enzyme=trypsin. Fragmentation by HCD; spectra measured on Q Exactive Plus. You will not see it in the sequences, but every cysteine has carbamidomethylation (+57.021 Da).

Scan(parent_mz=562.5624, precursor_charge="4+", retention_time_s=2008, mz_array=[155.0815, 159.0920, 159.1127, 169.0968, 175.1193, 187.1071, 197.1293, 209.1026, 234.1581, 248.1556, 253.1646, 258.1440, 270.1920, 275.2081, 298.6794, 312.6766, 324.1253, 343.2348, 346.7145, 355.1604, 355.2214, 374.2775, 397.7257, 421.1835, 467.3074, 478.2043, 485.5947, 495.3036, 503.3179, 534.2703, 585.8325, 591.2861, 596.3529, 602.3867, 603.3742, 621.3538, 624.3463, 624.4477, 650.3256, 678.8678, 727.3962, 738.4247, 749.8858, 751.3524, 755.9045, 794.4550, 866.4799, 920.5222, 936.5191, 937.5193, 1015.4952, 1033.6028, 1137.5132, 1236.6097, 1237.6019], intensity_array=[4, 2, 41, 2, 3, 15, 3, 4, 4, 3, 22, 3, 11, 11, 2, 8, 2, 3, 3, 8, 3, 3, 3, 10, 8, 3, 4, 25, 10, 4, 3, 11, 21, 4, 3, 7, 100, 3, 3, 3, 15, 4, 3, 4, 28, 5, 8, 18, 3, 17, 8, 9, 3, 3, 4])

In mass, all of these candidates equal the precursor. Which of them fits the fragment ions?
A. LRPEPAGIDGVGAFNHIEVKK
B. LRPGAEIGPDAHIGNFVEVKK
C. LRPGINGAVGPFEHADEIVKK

Answer B: LRPGAEIGPDAHIGNFVEVKK. Matches among the b and y ions: 5 for A, 19 for B and 3 for C.

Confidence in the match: secure
Peaks accounted for: [(275.21, "y2"), (374.28, "y3"), (503.32, "y4"), (602.39, "y5"), (920.52, "y8"), (1033.60, "y9"), (585.83, "y10 2+"), (621.35, "y11 2+"), (678.87, "y12 2+"), (727.40, "y13 2+"), (755.90, "y14 2+"), (270.19, "b2"), (495.30, "b5"), (248.16, "b5 2+"), (624.35, "b6"), (312.68, "b6 2+"), (794.46, "b8"), (397.73, "b8 2+"), (749.89, "b15 2+"), (253.16, "b2-NH3"), (175.12, "b3-H2O 2+"), (467.31, "a5"), (596.35, "a6"), (155.08, "int. PG"), (209.10, "int. AH"), (355.16, "int. PGAE"), (421.18, "int. PDAH"), (534.27, "int. PDAHI"), (591.29, "int. PDAHIG")]